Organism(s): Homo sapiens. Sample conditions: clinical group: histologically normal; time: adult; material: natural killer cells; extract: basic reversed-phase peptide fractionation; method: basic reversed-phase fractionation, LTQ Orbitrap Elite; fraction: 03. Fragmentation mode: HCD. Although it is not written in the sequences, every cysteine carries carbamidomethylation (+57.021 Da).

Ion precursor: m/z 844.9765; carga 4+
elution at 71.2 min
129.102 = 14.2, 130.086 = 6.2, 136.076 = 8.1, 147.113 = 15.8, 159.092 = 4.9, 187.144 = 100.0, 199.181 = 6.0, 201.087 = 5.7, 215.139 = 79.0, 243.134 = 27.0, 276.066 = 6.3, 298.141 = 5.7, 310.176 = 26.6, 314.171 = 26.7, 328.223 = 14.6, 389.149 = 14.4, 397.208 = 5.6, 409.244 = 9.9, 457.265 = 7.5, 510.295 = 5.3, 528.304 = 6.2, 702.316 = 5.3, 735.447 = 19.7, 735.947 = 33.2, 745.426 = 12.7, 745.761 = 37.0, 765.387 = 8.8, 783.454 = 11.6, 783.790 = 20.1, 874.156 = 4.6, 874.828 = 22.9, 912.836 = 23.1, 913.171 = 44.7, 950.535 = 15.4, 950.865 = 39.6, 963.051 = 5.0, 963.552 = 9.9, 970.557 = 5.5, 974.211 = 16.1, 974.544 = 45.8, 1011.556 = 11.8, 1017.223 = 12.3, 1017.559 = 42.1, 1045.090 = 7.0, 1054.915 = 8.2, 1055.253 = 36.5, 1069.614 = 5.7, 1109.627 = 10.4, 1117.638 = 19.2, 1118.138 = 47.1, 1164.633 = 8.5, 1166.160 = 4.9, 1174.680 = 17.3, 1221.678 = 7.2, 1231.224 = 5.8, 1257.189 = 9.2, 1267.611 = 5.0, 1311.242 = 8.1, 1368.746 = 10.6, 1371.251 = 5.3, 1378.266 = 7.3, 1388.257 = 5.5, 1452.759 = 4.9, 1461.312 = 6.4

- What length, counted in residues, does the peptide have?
  29 residues long.

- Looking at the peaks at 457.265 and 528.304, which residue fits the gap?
  Gap 71.039: alanine (A), residue mass 71.037.

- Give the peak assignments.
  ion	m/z
y1-H2O+	129.102
y1-NH3+	130.086
Imm-Y	136.076
y1+	147.113
a2+	187.144
internal EA	201.087
b2+	215.139
internal LE	243.134
internal DC	276.066
y2+	310.176
internal LEA	314.171
b3+	328.223
internal LDC	389.149
y3+	409.244
b4+	457.265
b5-H2O+	510.295
b5+	528.304
y12++	735.947
y19+++	745.761
y20+++	783.454
y20+++ isotope	783.790
y23+++	912.836
y23+++ isotope	913.171
y24+++	950.535
y24+++ isotope	950.865
y16++	970.557
y25+++	974.211
y25+++ isotope	974.544
y26+++	1017.223
y26+++ isotope	1017.559
y27+++	1054.915
y18++	1069.614
y19-NH3++	1109.627
y19++	1118.138
y20-NH3++	1166.160
y20++	1174.680
b11-H2O+	1221.678
y21++	1231.224
y22++	1311.242
y23++	1368.746

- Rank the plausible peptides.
  * TLLEALDCILPPTRPTDKPLRLPLQ(deam)DVYK, highly likely, 90%